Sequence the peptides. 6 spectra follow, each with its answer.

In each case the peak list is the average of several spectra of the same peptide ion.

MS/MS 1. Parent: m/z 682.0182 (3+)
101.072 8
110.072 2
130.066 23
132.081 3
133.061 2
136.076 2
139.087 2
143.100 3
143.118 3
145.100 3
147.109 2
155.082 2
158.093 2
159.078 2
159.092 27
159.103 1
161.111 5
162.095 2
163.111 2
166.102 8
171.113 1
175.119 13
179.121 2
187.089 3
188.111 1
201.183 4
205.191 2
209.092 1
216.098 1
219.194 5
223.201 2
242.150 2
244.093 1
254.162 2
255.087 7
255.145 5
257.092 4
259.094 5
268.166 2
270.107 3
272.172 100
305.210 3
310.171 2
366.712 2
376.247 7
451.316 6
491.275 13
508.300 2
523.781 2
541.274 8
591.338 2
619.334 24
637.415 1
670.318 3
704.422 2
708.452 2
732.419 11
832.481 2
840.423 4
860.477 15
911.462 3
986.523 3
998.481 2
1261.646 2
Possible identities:
* (+304.21)-ADQIQWSAGIEPGDPR [confident, 99%]
Peak annotations: imm(Q) = 101.072; int. GI-28 = 143.118; int. PG = 155.082; y1-17 = 158.093; int. SA = 159.078; imm(W) = 159.092; int. GI = 171.113; y1 = 175.119; int. SAG = 216.098; int. QI = 242.150; int. DQ = 244.093; y2-18 = 254.162; y2-17 = 255.145; int. PGD = 270.107; y2 = 272.172; cleaved tag = 305.210; b1 = 376.247; b2 = 491.275; y5 = 541.274; a3 = 591.338; b3 = 619.334; y6 = 670.318; a4 = 704.422; b4 = 732.419; a5 = 832.481; y8 = 840.423; b5 = 860.477; y9 = 911.462; y10 = 998.481; b9 = 1261.646

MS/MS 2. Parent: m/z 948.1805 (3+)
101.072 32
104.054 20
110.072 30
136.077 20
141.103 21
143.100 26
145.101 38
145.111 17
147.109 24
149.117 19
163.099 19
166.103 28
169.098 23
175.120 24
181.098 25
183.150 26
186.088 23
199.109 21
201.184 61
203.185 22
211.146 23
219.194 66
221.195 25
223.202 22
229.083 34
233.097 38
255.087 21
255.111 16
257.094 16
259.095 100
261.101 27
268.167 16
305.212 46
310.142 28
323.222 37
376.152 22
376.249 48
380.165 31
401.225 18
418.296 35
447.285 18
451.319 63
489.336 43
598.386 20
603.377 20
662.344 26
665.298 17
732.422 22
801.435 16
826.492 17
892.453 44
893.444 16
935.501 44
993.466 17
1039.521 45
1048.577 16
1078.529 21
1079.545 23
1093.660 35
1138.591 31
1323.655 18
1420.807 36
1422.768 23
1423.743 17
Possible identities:
* (+304.21)-AAGVEC(+57.02)FVQGVPTEPAVDLFK(+304.21) [confident, 99%]
Peak annotations: imm(Q) = 101.072; int. PAV = 268.167; cleaved tag = 305.212; b1 = 376.249; b2 = 447.285; y1 = 451.319; y2 = 598.386; b4 = 603.377; b5 = 732.422; y4 = 826.492; b6 = 892.453; b6 isotope = 893.444; b7 = 1039.521; y7 = 1093.660; b8 = 1138.591; b10 = 1323.655; y10 = 1420.807

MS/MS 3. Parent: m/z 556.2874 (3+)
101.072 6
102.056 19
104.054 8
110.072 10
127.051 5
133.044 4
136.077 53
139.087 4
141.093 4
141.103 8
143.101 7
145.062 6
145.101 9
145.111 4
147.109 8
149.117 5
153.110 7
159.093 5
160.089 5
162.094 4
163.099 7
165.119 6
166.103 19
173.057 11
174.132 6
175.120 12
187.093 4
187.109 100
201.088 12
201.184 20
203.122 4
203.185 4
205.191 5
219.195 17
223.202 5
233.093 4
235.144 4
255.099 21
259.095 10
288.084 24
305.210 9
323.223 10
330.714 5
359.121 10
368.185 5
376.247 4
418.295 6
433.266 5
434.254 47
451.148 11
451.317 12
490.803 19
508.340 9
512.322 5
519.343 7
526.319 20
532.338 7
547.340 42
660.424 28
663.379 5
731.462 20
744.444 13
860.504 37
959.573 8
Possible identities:
* (+304.21)-EILAEVYN(+0.98)GDAPA [confident, 99%]
Peak annotations: imm(E) = 102.056; imm(Y) = 136.077; int. N(+0.98)G-28 = 145.062; int. N(+0.98)G = 173.057; y2 = 187.109; int. AE = 201.088; int. N(+0.98)GD = 288.084; cleaved tag = 305.210; int. N(+0.98)GDA = 359.121; b1 = 434.254; int. YN(+0.98)GD = 451.148; a2 = 519.343; b2 = 547.340; b3 = 660.424; b4 = 731.462; b5 = 860.504; b6 = 959.573

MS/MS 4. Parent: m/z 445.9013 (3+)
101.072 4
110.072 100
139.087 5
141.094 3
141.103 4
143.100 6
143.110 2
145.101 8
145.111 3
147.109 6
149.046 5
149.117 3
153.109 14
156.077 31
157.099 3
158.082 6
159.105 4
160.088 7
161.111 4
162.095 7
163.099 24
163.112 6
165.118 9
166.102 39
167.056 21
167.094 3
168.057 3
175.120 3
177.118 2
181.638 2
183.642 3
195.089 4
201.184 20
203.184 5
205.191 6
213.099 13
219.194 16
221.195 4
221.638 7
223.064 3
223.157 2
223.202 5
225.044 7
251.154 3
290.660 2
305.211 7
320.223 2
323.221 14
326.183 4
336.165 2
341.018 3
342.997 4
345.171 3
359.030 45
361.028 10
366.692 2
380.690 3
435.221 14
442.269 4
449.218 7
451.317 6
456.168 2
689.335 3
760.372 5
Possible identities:
* (+304.21)-HSC(+57.02)AHLLGH [confident, 99%]
Peak annotations: imm(H) = 110.072; y1 = 156.077; y2-18 = 195.089; y2 = 213.099; b1^2+ = 221.638; cleaved tag = 305.211; y3 = 326.183; b3-18^2+ = 336.165; b3^2+ = 345.171; b4^2+ = 380.690; b1 = 442.269; b5^2+ = 449.218; int. SC(+57.02)AH = 456.168; b3 = 689.335; b4 = 760.372

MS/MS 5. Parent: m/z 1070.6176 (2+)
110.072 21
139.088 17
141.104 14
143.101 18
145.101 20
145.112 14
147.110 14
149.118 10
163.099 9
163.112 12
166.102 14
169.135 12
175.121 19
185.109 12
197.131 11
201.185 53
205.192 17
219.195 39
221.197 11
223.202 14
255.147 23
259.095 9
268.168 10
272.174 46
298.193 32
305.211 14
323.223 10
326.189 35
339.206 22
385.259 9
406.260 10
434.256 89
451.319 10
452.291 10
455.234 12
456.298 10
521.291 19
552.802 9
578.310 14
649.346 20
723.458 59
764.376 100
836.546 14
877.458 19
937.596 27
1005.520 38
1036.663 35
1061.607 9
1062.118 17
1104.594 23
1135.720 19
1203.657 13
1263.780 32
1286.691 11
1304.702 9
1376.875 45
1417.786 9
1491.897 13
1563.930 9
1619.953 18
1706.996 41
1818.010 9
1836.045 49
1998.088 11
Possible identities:
* (+304.21)-ESGADIQVVTLPVAAIPR [confident, 99%]
Peak annotations: int. PV-28 = 169.135; y1 = 175.121; int. PV = 197.131; y2-17 = 255.147; int. PVA = 268.168; y2 = 272.174; cleaved tag = 305.211; int. PVAA = 339.206; y3 = 385.259; a1 = 406.260; b1 = 434.256; int. PVAAI = 452.291; y4 = 456.298; b2 = 521.291; b3 = 578.310; b4 = 649.346; y7 = 723.458; b5 = 764.376; y8 = 836.546; b6 = 877.458; y9 = 937.596; b7 = 1005.520; y10 = 1036.663; parent-18^2+ = 1061.607; parent-17^2+ = 1062.118; b8 = 1104.594; y11 = 1135.720; b9 = 1203.657; y12 = 1263.780; b10-18 = 1286.691; b10 = 1304.702; y13 = 1376.875; b11 = 1417.786; y14 = 1491.897; y16 = 1619.953; y17 = 1706.996

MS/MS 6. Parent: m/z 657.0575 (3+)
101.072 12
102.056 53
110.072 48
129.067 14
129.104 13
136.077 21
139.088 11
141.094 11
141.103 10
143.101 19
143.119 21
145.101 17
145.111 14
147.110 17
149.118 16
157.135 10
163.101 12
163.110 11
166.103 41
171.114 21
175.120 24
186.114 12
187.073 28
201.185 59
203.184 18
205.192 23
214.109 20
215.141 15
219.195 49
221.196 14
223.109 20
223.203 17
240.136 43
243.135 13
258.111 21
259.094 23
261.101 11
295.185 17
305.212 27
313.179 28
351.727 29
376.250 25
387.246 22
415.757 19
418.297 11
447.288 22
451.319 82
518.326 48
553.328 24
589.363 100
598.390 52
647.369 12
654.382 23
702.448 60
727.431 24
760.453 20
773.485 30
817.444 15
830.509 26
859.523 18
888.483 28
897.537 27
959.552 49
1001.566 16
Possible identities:
* (+304.21)-AAAAIAGELGLEFK(+304.21) [confident, 99%]
Peak annotations: imm(E) = 102.056; int. AGE = 258.111; cleaved tag = 305.212; b1 = 376.250; b2 = 447.288; y1 = 451.319; b3 = 518.326; b4 = 589.363; y2 = 598.390; b5 = 702.448; y3 = 727.431; b6 = 773.485; b7 = 830.509; y5 = 897.537; b8 = 959.552

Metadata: Material from Escherichia coli was analysed. Fragmentation technique: HCD.